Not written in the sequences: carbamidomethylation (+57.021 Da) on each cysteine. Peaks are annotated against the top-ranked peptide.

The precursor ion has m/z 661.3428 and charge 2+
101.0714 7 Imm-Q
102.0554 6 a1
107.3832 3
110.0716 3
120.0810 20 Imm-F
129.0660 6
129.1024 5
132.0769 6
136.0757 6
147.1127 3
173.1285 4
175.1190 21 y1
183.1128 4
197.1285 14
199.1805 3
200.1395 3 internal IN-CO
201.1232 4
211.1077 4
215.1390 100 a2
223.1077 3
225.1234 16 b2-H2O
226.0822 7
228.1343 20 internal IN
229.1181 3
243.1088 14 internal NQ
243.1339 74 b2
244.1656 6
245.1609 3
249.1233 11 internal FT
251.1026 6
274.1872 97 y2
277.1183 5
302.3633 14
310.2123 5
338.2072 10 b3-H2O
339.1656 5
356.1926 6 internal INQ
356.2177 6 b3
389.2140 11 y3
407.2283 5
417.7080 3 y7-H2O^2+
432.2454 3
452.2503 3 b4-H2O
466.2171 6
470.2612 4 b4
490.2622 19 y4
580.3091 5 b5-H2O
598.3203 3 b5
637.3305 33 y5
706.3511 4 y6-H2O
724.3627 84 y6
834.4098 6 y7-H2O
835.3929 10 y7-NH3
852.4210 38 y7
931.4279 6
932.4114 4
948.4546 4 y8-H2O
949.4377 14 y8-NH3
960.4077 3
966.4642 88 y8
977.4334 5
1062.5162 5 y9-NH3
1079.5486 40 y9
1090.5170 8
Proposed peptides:
- EIINQSFTDVR | 0.99
Monoisotopic mass: 1320.6674 Da
Mass error: +2.8 ppm
Matched intensity: 83%
Backbone bonds with an ion: 9 of 10
Neutral mass: 1320.671 Da
Specificity: one end was not made by the enzyme

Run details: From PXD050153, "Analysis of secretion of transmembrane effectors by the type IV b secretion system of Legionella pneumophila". The sample was prepared from Legionella pneumophila. Digestion enzyme: trypsin. Setup: Q Exactive, HCD.